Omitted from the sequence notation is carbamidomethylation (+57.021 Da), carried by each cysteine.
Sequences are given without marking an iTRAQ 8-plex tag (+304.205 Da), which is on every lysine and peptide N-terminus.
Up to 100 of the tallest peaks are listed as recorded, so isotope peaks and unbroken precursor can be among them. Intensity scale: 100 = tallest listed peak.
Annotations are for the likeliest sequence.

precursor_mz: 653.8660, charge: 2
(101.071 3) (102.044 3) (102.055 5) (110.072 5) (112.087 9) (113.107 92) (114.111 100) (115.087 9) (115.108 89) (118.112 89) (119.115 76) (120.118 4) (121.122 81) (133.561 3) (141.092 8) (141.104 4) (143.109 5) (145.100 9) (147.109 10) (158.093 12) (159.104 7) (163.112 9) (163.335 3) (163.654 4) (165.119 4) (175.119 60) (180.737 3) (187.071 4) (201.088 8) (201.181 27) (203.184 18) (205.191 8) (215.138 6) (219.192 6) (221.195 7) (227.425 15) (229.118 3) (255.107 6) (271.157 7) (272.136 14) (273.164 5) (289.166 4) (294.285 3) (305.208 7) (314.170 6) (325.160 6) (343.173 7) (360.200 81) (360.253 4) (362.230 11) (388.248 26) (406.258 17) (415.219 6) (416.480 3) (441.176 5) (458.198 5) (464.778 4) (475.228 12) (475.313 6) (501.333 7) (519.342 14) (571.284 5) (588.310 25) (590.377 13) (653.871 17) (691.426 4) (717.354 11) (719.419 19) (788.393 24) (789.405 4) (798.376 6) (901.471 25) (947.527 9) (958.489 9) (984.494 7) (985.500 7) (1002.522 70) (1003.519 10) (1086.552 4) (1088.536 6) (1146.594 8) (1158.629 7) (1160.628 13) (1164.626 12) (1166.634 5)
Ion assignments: 175.119 (y1), 289.166 (y2), 360.200 (y3), 475.228 (y4), 588.310 (y5), 717.354 (y6), 788.393 (y7), 901.471 (y8), 406.258 (b1), 519.342 (b2), 590.377 (b3), 719.419 (b4), 947.527 (b6), 158.093 (y1-17), 272.136 (y2-17), 343.173 (y3-17), 458.198 (y4-17), 571.284 (y5-17), 501.333 (b2-18), 691.426 (a4), 653.871 (p(2+)), 187.071 (int N(+0.98)A), 201.088 (int AE), 229.118 (int IN(+0.98)), 314.170 (int LAE), 102.055 (immonium E), 112.087 (immonium R-17), 113.107 (reporter ion), 114.111 (reporter ion), 115.108 (reporter ion), 118.112 (reporter ion), 119.115 (reporter ion), 120.118 (reporter ion), 121.122 (reporter ion)
Candidate sequences:
- TLAEIN(+0.98)ANR	0.99
Modifications: deamidation on N6; Explained intensity: 68%; Bond coverage: 8 of 8; Order taken from the database: none

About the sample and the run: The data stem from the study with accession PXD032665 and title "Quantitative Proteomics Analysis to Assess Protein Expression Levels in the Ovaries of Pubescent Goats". Source species: Capra hircus. Conditions of this sample: strain: Anhui white goat; material: ovary; itraq mix: prepubertal and pubertal ovaries. Digestion enzyme: trypsin. Instrument for these spectra: Q Exactive HF.